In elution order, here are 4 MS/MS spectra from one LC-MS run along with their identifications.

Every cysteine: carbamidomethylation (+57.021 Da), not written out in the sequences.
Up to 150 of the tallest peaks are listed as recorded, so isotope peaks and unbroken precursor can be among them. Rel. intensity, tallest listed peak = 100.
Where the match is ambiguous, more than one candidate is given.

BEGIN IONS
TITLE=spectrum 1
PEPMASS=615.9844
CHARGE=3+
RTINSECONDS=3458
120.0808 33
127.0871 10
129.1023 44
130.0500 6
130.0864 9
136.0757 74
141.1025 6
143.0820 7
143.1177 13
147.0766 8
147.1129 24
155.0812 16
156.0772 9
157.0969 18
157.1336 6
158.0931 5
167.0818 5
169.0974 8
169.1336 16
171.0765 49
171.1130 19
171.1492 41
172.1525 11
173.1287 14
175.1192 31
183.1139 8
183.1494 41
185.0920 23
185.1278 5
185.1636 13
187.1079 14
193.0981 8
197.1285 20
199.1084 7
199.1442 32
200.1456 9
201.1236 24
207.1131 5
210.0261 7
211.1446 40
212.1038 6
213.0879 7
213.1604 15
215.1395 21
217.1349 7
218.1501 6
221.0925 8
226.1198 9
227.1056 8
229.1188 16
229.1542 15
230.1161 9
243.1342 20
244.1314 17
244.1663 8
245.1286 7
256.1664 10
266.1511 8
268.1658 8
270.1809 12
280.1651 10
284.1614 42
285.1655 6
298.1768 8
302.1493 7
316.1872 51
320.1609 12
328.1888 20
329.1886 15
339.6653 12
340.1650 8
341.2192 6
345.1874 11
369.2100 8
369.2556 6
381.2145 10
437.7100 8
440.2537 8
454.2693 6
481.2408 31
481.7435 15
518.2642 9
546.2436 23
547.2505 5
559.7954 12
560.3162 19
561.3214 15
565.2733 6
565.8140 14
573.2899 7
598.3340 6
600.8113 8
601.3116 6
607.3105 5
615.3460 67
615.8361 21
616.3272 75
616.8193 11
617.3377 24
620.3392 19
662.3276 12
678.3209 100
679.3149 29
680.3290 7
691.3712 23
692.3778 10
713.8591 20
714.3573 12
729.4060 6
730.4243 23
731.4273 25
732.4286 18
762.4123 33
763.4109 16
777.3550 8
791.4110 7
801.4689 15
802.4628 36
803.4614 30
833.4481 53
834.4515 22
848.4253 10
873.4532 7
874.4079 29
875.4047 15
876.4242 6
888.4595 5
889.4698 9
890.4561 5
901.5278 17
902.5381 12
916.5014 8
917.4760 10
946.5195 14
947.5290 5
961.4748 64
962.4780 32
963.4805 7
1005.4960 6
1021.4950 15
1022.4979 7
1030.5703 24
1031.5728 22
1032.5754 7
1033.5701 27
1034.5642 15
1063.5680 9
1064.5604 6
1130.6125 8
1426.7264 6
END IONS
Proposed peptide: VGYVPEHFSTPIHYAK selected as M+1 (prob. 98%)
Calculated monoisotopic mass: 1843.9257 Da
Explained intensity: 16%
Observed mass: 1844.931 Da (M+1 peak)
Marked peaks:
imm F	120.0808
a2	129.1023
y1-NH3	130.0864
imm Y	136.0757
y1	147.1129
b2	157.0969
y2-NH3	201.1236
y2	218.1501
b3-H2O	302.1493
y5++	316.1872
b3	320.1609
y3	381.2145
y4	518.2642
y10++	600.8113
y10++ iso1	601.3116
y12++	713.8591
y12++ iso1	714.3573
y15++	873.4532
y8	916.5014
y9	1063.5680
y12	1426.7264

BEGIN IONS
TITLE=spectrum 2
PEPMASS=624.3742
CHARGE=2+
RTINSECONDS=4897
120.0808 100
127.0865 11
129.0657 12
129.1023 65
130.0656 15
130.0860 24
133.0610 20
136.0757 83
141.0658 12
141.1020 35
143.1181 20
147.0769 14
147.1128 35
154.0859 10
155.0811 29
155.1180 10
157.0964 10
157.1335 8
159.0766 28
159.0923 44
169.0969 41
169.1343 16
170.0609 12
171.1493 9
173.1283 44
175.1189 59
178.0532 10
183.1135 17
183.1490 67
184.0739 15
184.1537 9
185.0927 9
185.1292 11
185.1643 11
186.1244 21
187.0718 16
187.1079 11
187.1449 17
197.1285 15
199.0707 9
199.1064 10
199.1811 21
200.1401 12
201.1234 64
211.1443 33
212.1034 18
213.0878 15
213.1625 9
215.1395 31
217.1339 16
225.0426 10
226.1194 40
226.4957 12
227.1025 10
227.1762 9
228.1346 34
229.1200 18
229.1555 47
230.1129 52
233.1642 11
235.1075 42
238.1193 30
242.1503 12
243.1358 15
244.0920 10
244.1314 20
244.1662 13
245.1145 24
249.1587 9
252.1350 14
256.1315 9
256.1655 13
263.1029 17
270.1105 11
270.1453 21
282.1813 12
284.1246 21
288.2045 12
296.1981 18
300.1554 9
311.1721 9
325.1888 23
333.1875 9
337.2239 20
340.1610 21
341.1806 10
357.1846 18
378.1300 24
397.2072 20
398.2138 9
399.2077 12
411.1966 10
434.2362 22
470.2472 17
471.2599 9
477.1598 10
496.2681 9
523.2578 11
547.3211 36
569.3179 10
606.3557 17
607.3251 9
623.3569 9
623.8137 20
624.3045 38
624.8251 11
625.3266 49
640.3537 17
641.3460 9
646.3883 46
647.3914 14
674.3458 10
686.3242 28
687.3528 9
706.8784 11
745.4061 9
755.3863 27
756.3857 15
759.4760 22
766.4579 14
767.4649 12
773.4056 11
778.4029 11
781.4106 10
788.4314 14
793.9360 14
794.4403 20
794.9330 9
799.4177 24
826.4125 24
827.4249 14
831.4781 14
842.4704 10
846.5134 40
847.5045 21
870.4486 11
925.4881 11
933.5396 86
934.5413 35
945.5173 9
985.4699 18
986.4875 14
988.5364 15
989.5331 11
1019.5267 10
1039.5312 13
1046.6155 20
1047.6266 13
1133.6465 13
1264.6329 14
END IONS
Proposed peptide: LSISSLVITSAR selected as M+1 (prob. 99%)
Calculated monoisotopic mass: 1245.7293 Da
Explained intensity: 18%
Observed mass: 1246.734 Da (M+1 peak)
Marked peaks:
a2	173.1283
y1	175.1189
b2-H2O	183.1135
b2	201.1234
b3-H2O	296.1981
y3	333.1875
y4	434.2362
y5	547.3211
y6	646.3883
y6 iso1	647.3914
y7	759.4760
y8	846.5134
y9	933.5396
y9 iso1	934.5413
y10	1046.6155
y10 iso1	1047.6266
y11	1133.6465

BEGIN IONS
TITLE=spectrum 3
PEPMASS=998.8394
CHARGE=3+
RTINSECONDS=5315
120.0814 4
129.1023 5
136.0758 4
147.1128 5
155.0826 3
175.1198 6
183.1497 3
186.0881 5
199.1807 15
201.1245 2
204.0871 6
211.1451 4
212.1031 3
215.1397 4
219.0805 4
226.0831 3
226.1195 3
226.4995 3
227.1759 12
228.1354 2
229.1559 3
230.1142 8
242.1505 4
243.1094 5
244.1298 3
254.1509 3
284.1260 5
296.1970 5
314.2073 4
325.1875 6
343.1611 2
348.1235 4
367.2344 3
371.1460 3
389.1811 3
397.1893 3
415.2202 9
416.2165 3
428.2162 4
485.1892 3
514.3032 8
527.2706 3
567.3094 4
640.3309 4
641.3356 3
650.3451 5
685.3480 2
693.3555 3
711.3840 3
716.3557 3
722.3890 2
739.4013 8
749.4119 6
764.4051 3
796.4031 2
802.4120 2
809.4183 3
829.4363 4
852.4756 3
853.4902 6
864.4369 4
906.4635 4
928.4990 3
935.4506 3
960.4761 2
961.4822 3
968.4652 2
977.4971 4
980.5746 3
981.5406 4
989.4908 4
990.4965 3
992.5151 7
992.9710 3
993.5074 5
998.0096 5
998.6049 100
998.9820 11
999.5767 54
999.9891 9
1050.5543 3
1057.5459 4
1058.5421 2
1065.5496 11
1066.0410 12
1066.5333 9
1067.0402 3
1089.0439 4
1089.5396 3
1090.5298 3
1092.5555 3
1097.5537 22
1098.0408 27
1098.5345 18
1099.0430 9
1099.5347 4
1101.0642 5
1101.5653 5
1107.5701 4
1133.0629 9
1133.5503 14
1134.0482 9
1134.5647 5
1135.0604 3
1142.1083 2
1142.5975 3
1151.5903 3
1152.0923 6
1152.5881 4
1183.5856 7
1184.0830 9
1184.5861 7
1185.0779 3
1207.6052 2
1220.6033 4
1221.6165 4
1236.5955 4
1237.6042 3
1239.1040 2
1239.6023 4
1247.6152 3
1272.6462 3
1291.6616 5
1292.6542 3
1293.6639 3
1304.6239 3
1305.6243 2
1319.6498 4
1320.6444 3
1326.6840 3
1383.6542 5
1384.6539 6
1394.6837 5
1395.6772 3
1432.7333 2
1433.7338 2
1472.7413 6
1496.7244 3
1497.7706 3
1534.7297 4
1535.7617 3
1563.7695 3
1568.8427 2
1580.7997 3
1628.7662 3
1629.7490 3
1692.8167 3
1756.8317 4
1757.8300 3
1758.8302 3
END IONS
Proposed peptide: ILSANQTAPLNIEMLM[Oxidation]DDKDVSTSLTR selected as M+2 (prob. 85%) / ILSAN[Deamidated]QTAPLNIEMLM[Oxidation]DDKDVSTSLTR selected as M+1 (prob. 10%)
A deamidated peptide is hard to tell from a heavier isotope of the unmodified one.
Calculated monoisotopic mass: 2991.4893 Da
Explained intensity: 26%
Observed mass: 2993.496 Da (M+2 peak)
Marked peaks under the best match:
y1	175.1198
a2	199.1807
b2	227.1759
b3-H2O	296.1970
b3	314.2073
PLN internal	325.1875
b4-H2O	367.2344
y16++	935.4506
y26+++	960.4761
parent-NH3+++	992.5151
y19-CH4SO++	1065.5496
y19-NH3++	1089.0439
y19-NH3++ iso1	1089.5396
y19++	1097.5537
y20-CH4SO++	1101.0642
y20-CH4SO++ iso1	1101.5653
y20++	1133.0629
y21-CH4SO++	1151.5903
y21-CH4SO++ iso1	1152.0923
y21-CH4SO++ iso2	1152.5881
y21++	1183.5856
y21++ iso1	1184.0830
y21++ iso2	1184.5861
y21++ iso3	1185.0779
y11	1236.5955
y11 iso1	1237.6042
y22-NH3++	1239.1040
y22-NH3++ iso1	1239.6023
y22++	1247.6152
y23++	1304.6239
y12-CH4SO	1319.6498
y12-CH4SO iso1	1320.6444
y12	1383.6542
y12 iso1	1384.6539
y13-CH4SO	1432.7333
y13-CH4SO iso1	1433.7338
y13	1496.7244
y14-CH4SO	1563.7695
y15-CH4SO	1692.8167
y15	1756.8317
y15 iso1	1757.8300
y15 iso2	1758.8302

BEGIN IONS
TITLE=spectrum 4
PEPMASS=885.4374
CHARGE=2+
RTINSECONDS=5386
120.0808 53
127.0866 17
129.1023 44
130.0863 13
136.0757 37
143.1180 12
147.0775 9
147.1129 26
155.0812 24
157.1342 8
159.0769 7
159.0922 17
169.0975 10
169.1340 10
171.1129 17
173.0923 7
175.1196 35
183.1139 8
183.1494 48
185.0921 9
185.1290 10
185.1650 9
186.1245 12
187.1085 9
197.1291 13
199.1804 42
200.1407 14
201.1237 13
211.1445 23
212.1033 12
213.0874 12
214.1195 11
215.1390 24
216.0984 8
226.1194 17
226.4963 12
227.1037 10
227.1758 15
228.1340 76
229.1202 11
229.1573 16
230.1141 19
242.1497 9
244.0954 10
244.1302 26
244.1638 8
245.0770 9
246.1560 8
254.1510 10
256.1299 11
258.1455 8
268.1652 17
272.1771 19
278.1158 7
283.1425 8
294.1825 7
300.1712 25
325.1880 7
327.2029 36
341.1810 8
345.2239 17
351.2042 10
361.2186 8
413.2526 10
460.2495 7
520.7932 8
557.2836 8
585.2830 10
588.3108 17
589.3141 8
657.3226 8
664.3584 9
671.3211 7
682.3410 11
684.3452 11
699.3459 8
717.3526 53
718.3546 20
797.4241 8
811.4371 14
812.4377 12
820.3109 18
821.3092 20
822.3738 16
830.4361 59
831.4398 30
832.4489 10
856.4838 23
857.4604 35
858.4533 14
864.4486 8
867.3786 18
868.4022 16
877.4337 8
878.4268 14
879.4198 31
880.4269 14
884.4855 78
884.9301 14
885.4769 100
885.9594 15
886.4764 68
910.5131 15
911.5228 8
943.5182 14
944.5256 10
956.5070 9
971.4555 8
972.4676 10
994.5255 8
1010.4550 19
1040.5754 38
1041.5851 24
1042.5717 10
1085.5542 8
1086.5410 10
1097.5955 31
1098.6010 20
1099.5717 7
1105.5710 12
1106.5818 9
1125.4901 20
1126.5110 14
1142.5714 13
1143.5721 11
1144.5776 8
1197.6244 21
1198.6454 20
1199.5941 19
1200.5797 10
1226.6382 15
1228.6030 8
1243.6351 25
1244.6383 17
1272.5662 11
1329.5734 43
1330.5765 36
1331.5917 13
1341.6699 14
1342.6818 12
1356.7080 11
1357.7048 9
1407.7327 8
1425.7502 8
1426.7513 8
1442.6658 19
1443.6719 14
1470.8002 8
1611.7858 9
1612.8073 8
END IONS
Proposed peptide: INVLGFDMGGTSTDVSR selected as M+1 (prob. 99%)
Calculated monoisotopic mass: 1767.8461 Da
Explained intensity: 17%
Observed mass: 1768.860 Da (M+1 peak)
Marked peaks:
imm F	120.0808
y1	175.1196
a2	200.1407
b2	228.1340
b3	327.2029
y3	361.2186
y9	879.4198
y9 iso1	880.4269
parent++	884.9301
y10	1010.4550
y11	1125.4901
y12	1272.5662
y13	1329.5734
y13 iso1	1330.5765
y14	1442.6658
y14 iso1	1443.6719

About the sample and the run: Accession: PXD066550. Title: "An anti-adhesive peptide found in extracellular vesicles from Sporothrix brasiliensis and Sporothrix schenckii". The sample comes from Sporothrix sp. Protease: trypsin. For these measurements the instrument was Orbitrap Exploris 480 and fragmentation was done by HCD.